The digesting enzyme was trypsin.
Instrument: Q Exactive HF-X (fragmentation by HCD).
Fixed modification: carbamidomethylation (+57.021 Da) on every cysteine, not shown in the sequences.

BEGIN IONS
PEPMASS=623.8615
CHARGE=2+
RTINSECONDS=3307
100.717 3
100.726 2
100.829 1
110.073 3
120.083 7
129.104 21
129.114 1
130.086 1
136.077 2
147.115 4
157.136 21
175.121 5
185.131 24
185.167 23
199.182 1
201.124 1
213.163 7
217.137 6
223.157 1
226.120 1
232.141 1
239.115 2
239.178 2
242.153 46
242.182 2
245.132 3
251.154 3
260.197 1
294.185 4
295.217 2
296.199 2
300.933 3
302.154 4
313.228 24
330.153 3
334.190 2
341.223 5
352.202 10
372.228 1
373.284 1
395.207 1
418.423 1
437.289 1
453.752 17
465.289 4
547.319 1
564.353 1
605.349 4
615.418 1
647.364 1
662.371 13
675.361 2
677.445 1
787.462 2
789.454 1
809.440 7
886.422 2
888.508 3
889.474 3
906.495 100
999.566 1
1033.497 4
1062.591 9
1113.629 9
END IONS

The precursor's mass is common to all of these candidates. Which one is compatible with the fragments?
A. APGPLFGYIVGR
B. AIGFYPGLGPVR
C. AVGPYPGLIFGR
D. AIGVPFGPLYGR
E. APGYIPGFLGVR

Answer D: AIGVPFGPLYGR.

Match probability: 99%
Fragment ions: 175.121 is y1 | 232.141 is y2 | 395.207 is y3 | 605.349 is y5 | 662.371 is y6 | 809.440 is y7 | 906.495 is y8 | 453.752 is y8++ | 1062.591 is y10 | 185.131 is b2 | 242.153 is b3 | 341.223 is b4 | 889.474 is y8-NH3 | 157.136 is a2 | 313.228 is a4 | 217.137 is int(PF-CO) | 245.132 is int(PF) | 302.154 is int(PFG) | 675.361 is int(PFGPLY) | 120.083 is immonium F | 129.114 is immonium R | 136.077 is immonium Y